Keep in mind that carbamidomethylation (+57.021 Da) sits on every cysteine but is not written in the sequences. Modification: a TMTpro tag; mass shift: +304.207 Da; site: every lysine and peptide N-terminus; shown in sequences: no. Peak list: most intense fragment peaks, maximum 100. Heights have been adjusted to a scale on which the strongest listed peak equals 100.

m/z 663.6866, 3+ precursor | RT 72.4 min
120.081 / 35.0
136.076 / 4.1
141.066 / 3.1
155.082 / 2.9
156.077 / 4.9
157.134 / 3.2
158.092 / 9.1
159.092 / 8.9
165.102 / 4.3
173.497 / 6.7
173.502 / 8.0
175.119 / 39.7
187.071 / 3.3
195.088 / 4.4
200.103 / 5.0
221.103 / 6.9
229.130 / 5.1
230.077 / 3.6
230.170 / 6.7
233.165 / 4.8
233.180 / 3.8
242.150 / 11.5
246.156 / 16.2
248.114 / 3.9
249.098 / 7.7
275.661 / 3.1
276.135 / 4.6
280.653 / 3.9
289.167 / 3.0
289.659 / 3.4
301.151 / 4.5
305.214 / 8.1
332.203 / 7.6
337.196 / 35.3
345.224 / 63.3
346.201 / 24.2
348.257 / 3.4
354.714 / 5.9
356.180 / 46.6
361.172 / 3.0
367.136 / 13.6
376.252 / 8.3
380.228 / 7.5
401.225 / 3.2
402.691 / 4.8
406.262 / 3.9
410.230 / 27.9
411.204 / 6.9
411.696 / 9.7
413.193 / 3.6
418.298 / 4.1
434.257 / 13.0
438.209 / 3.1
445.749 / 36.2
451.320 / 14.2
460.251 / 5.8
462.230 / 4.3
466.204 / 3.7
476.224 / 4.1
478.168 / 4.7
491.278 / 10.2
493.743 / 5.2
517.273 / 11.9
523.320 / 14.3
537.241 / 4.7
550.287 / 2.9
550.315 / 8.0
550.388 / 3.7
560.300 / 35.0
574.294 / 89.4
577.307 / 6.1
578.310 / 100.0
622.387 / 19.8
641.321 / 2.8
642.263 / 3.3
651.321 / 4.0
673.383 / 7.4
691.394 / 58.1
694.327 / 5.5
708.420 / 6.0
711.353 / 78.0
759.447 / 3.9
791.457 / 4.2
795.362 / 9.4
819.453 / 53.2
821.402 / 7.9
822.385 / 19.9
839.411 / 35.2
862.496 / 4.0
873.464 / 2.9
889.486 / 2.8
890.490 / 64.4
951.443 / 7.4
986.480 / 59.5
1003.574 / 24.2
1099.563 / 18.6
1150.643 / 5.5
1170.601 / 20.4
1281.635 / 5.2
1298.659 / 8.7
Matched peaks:
- 120.081: immonium F
- 158.092: y1-NH3
- 175.119: y1
- 195.088: HG internal
- 200.103: QA internal
- 229.130: y2-NH3
- 230.077: GGD internal
- 242.150: LQ internal
- 246.156: y2
- 276.135: FQ internal
- 305.214: intact tag
- 345.224: y3
- 356.180: y7²⁺
- 367.136: HGGD internal
- 406.262: a1
- 411.204: y8-H2O²⁺
- 411.696: y8-NH3²⁺
- 413.193: FQH internal
- 434.257: b1
- 460.251: y4
- 491.278: b2
- 493.743: y9²⁺
- 517.273: y5
- 550.287: y10²⁺
- 550.315: a3
- 560.300: b3-H2O
- 574.294: y6
- 578.310: b3
- 641.321: y12-NH3²⁺
- 673.383: b4-H2O
- 691.394: b4
- 694.327: y7-NH3
- 711.353: y7
- 791.457: a5
- 819.453: b5
- 821.402: y8-H2O
- 822.385: y8-NH3
- 839.411: y8
- 862.496: a6
- 873.464: b6-NH3
- 890.490: b6
- 986.480: y9
- 1003.574: b7
- 1099.563: y10
- 1150.643: b8
- 1170.601: y11
- 1281.635: y12-NH3
- 1298.659: y12
Plausible peptides:
- EGSLQALFQHGGDVAR (prob. 99%)
Calculated mass: 1988.0400 Da; Mass error: -1.0 ppm; Backbone bonds with an ion: 15 of 15

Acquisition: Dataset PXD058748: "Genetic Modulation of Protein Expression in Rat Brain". Sample species: Rattus norvegicus. Conditions of this sample: material: whole brain. Protein cleavage by trypsin. Fragmentation was carried out by HCD, with Orbitrap Fusion as the instrument.